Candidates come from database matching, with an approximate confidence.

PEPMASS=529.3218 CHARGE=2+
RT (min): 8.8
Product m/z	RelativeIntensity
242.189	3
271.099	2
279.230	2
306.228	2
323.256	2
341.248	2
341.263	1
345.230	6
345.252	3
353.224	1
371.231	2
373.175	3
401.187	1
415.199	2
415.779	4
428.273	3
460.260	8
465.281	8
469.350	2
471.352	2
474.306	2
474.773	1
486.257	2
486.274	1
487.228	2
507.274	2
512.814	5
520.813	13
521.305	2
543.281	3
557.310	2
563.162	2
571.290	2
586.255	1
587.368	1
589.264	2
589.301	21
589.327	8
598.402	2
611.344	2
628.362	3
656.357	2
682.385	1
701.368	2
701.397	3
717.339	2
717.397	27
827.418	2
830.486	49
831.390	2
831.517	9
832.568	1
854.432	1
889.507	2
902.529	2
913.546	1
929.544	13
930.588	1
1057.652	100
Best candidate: KVLKEDAVR
Probability correct: 99%
Other possibilities: none found
PTMs: none
Error: -0.1 ppm
Bonds covered: 6 of 8
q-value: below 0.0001
Neutral mass: 1056.629 Da
Residues the ladder does not order: A7-R9
What each peak is: 242.189 (internal-LK); 341.263 (b3); 345.230 (y3); 353.224 (internal-LKE-H2O); 371.231 (internal-LKE); 373.175 (internal-KED); 460.260 (y4); 465.281 (y8²⁺); 469.350 (b4); 520.813 (precursor-NH3²⁺); 571.290 (y5-H2O); 589.301 (y5); 598.402 (b5); 717.397 (y6); 830.486 (y7); 929.544 (y8); 1057.652 (precursor)

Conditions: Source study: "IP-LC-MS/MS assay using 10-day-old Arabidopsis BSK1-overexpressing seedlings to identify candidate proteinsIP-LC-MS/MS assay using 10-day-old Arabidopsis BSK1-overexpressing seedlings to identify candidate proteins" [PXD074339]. The sample was obtained from Arabidopsis thaliana. Peptides were generated by digestion with trypsin. For these measurements the instrument was timsTOF Pro and fragmentation was done by CID.